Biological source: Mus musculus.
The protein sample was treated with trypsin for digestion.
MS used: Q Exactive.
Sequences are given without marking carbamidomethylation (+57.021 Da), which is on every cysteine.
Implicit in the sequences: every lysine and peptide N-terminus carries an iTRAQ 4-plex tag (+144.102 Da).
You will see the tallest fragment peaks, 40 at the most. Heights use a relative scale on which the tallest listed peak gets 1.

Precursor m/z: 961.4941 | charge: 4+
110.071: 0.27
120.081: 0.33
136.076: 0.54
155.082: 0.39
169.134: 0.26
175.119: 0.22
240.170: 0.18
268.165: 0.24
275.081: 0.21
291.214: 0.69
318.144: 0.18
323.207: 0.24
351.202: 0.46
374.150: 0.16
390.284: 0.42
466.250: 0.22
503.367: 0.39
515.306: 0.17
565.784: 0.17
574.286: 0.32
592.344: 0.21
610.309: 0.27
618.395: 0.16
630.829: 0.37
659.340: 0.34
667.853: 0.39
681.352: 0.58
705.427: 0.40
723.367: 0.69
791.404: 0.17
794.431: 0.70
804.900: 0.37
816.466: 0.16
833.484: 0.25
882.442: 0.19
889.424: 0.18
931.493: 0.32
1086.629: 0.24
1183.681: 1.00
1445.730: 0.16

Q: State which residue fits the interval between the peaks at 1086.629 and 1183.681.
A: Difference 97.052, in line with proline (P) (residue mass 97.053).

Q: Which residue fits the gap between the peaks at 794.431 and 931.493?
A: The gap is 137.062, which matches histidine (H), residue mass 137.059.

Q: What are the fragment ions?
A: 291.214 y1; 390.284 y2; 503.367 y3; 618.395 y4; 705.427 y5; 833.484 y6; 515.306 y8^2; 1086.629 y9; 1183.681 y10; 592.344 y10^2; 610.309 b4; 681.352 b5; 794.431 b6; 931.493 b7; 466.250 b7^2; 574.286 b9^2; 630.829 b10^2; 659.340 b11^2; 1445.730 b12; 723.367 b12^2; 804.900 b13^2; 816.466 y6-17; 155.082 int(PG); 268.165 int(PGI); 275.081 int(CN); 318.144 int(YPG); 351.202 int(PGPV); 374.150 int(CNV); 110.071 H immonium; 120.081 F immonium; 136.076 Y immonium

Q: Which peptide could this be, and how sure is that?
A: GFFNALHSELGQYPGITFCNVYPGPVQSDIVK [99%]

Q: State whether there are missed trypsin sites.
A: No missed sites.

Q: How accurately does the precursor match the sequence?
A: The error is +2.4 ppm relative to the theoretical m/z of 961.4918.

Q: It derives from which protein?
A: Dehydrogenase/reductase SDR family member 7 (Dhrs7, Q9CXR1), residues 212 to 243.

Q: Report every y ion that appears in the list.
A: y1, y2, y3, y4, y5, y6, y8, y9 and y10.